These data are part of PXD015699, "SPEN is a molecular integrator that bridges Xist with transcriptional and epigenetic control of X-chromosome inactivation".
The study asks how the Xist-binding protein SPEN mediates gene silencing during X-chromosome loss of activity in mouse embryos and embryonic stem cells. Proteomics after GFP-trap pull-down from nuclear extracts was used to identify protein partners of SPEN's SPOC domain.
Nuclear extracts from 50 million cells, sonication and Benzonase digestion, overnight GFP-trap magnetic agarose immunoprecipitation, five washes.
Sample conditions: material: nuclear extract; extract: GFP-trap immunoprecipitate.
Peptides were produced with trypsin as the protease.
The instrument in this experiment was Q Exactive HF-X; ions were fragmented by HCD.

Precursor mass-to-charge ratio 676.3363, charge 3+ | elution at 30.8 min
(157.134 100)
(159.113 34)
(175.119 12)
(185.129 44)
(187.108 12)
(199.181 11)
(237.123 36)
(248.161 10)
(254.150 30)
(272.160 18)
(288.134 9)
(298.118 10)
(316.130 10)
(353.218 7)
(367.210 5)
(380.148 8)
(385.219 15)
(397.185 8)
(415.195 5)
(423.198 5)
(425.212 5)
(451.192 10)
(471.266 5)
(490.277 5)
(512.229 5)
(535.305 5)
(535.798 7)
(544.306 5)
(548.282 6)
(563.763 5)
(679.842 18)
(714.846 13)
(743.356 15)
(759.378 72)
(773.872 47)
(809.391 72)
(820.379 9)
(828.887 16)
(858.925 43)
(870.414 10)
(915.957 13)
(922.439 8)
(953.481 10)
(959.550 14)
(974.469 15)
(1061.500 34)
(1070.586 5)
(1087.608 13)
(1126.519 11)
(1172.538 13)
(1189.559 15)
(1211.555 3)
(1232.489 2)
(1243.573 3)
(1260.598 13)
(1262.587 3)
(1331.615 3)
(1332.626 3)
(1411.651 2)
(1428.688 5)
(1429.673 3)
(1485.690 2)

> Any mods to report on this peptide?
No.

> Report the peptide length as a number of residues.
The peptide is 20 residues long.

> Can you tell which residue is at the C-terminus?
K (lysine).

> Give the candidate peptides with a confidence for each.
1) AISVGNGPAAQSSQPNYHTK - very high

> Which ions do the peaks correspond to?
ion	m/z
a2	157.134
int(SV-CO)	159.113
b2	185.129
int(SV)	187.108
y2	248.161
b3-H2O	254.150
b3	272.160
b4-H2O	353.218
y3-H2O	367.210
y3	385.219
y4	548.282
y13²⁺	714.846
y14²⁺	743.356
y6	759.378
y16-NH3²⁺	820.379
y16²⁺	828.887
y7-NH3	870.414
y8	974.469
y9	1061.500
y10-NH3	1172.538
y10	1189.559
y11-NH3	1243.573
y11	1260.598
y13-NH3	1411.651
y13	1428.688

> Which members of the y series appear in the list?
y2, y3, y4, y6, y8, y9, y10, y11, y13, y14 and y16.

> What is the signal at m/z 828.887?
Identity of m/z 828.887: y16²⁺ - the last 16 residues (GNGPAAQSSQPNYHTK), charge 2+.

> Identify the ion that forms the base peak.
m/z 157.134 is assigned as a2, that is, the first 2 residues (AI), charge 1+, minus CO.